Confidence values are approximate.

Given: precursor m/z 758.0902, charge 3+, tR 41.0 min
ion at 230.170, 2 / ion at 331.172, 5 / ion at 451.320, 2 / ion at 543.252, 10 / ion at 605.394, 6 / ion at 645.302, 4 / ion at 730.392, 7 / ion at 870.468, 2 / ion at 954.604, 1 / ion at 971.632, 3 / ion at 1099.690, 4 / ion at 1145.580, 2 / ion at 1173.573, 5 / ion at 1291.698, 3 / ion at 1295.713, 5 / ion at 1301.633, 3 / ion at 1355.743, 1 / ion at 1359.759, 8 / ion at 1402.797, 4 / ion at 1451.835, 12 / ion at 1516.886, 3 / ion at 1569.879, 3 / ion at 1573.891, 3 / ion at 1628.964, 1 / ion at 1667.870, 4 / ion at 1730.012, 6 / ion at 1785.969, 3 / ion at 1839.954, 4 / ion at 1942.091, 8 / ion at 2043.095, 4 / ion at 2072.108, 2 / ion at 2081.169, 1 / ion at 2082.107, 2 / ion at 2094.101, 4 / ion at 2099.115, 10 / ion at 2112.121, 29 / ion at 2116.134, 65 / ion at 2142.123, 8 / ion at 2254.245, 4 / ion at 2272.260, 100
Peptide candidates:
#1 SSRPDTLLSSEQPLRPGK[TMTpro] [90%]
Formula: C91[13C]7H167N27[15N]2O32
Calculated mass: 2271.2507 Da
Precursor error: -0.9 ppm
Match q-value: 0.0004
Neutral mass: 2271.249 Da
Residues whose order the peaks leave open: S1-R3, P4-D5, S9-E11, P13-R15, P16-G17
Fragment annotation: b3 = 331.172, y1 = 451.320, b5 = 543.252, y3 = 605.394, b8 = 870.468, y6-NH3 = 954.604, y6 = 971.632, y7 = 1099.690, a11 = 1145.580, b11 = 1173.573, b12 = 1301.633, y10 = 1402.797, y12 = 1628.964, b15 = 1667.870, y13 = 1730.012, y15 = 1942.091, y16-NH3 = 2081.169, p = 2272.260

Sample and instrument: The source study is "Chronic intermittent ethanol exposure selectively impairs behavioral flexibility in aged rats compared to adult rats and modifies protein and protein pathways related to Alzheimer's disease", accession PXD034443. Sample: Rattus norvegicus. Sample conditions: material: hippocampus; time: young adult (8 weeks old at start); tmt mix: ethanol gavage and water gavage rats; fraction: 22. Protein digestion was performed with trypsin. Measurements were performed with Q Exactive HF as the instrument.